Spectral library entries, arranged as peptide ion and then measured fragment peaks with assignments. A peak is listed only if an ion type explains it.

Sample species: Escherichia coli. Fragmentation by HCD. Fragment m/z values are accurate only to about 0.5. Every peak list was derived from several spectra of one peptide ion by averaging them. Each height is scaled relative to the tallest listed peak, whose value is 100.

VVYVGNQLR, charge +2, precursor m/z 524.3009
136.03(21) immonium Y, 171.07(46) a2, 175.05(31) y1
199.10(28) b2, 288.19(9) y2, 362.16(11) b3
515.37(15) p-18^2, 530.37(4) y4, 587.33(69) y5
588.35(6) y5+i, 686.43(34) y6, 687.34(4) y6+i
845.47(54) a8, 849.42(100) y7, 850.48(19) y7+i
948.57(10) y8
Reliability: 0.99